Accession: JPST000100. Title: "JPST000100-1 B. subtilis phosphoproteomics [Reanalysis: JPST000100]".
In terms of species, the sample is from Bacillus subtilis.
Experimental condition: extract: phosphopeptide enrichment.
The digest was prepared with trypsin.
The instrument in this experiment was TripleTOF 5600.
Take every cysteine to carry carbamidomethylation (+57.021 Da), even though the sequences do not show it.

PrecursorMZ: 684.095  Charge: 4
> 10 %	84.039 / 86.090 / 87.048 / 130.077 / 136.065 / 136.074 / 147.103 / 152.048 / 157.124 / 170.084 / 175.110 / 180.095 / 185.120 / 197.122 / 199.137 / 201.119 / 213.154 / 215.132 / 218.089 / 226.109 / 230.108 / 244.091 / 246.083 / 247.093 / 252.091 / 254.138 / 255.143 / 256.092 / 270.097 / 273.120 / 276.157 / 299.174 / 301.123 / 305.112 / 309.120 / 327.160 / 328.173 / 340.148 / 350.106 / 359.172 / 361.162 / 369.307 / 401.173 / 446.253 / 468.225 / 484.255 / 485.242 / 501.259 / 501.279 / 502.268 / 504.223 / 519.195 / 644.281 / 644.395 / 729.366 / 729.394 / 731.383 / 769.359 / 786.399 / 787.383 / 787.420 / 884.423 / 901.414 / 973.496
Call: ALNWLTGNQYQAECQAGAIVVEVAK (confidence 60%); else none of these (confidence 40%)
Measured neutral mass: 2732.351 Da
Fragment ions:
* 446.253 = y4
* 644.395 = y6
* 299.174 = b3
* 485.242 = b4
* 468.225 = b4-NH3
* 136.074 = immonium Y